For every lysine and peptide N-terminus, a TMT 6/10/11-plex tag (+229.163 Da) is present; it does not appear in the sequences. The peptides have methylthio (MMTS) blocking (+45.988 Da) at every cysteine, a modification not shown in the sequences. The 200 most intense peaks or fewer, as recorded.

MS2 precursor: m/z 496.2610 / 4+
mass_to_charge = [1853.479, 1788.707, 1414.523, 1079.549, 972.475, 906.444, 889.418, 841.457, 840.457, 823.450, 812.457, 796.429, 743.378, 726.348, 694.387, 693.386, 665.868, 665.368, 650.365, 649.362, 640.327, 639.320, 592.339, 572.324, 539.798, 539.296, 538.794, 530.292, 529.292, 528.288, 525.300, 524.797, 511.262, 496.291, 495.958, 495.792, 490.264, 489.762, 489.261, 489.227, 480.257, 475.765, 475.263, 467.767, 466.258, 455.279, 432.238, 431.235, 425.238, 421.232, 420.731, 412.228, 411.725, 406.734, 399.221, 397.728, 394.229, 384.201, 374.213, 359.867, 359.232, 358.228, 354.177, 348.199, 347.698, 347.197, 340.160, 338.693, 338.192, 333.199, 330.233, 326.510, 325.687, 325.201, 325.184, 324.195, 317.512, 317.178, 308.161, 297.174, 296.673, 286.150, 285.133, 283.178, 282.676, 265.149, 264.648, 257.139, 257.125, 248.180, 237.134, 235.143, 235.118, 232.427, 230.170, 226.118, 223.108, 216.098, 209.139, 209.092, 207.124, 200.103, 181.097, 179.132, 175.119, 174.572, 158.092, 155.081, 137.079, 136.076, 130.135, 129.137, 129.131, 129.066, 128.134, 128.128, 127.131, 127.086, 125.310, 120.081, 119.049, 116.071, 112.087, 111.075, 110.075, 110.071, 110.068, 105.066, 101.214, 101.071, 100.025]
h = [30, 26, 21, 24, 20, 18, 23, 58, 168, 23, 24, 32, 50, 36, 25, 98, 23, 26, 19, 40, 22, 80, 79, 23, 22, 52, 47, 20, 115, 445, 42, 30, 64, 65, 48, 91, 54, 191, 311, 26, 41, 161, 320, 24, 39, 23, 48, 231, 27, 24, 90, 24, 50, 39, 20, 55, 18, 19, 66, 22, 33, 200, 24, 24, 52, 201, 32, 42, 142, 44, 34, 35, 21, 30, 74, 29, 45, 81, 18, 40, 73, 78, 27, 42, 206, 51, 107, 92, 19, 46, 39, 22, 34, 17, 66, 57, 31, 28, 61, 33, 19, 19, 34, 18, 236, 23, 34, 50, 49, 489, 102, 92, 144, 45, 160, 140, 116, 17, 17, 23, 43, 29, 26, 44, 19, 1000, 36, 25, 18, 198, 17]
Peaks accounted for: 175.119 -> y1, 374.213 -> y3, 431.235 -> y4, 528.288 -> y5, 264.648 -> y5 2+, 743.378 -> y7, 906.444 -> y8, 358.228 -> b1, 455.279 -> b2, 592.339 -> b3, 296.673 -> b3 2+, 693.386 -> b4, 347.197 -> b4 2+, 840.457 -> b5, 420.731 -> b5 2+, 489.261 -> b6 2+, 326.510 -> b6 3+, 538.794 -> b7 2+, 158.092 -> y1-NH3, 286.150 -> y2-NH3, 511.262 -> y5-NH3, 639.320 -> y6-NH3, 726.348 -> y7-NH3, 889.418 -> y8-NH3, 338.192 -> b4-H2O 2+, 411.725 -> b5-H2O 2+, 480.257 -> b6-H2O 2+, 330.233 -> a1, 812.457 -> a5, 127.086 -> int. PG-CO, 129.066 -> int. GA, 155.081 -> int. PG, 200.103 -> int. AQ, 207.124 -> int. PH-CO, 209.139 -> int. HV-CO, 216.098 -> int. SQ, 226.118 -> int. QP, 235.118 -> int. PH, 237.134 -> int. HV, 257.125 -> int. GAQ, 257.139 -> int. FH-CO, 285.133 -> int. FH, 354.177 -> int. QPGA, 384.201 -> int. FHV, 101.071 -> immonium Q, 110.071 -> immonium H, 112.087 -> immonium R-NH3, 120.081 -> immonium F, 136.076 -> immonium Y, 230.170 -> intact tag, 127.131 -> reporter ion, 128.128 -> reporter ion, 128.134 -> reporter ion, 129.131 -> reporter ion, 129.137 -> reporter ion, 130.135 -> reporter ion, 111.075 -> immonium H 13C, 137.079 -> immonium Y 13C, 265.149 -> y5 2+ 13C, 297.174 -> b3 2+ 13C, 338.693 -> b4-H2O 2+ 13C, 347.698 -> b4 2+ 13C, 348.199 -> b4 2+ 13C2, 359.232 -> b1 13C, 412.228 -> b5-H2O 2+ 13C, 421.232 -> b5 2+ 13C, 432.238 -> y4 13C, 489.762 -> b6 2+ 13C, 490.264 -> b6 2+ 13C2, 529.292 -> y5 13C, 530.292 -> y5 13C2, 539.296 -> b7 2+ 13C, 539.798 -> b7 2+ 13C2, 640.327 -> y6-NH3 13C, 694.387 -> b4 13C, 841.457 -> b5 13C
Shortlist:
1. QPHTFHVYSQPGAQR (99%)
Matched intensity: 75%; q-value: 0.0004; Protein's organism: Oryctolagus cuniculus; Neutral mass: 1981.015 Da; Order not shown by the fragments: S9-Q10, A13-Q14

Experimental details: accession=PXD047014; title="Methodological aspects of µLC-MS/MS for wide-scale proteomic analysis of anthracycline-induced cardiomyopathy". This one is from Oryctolagus cuniculus. Sample conditions: strain: New Zealand White; material: left ventricular myocardium; tmt channels: daunorubicin-treated and saline control, 3 animals each. Protein digestion was performed with trypsin. Fragmentation was carried out by HCD, with Q Exactive as the instrument.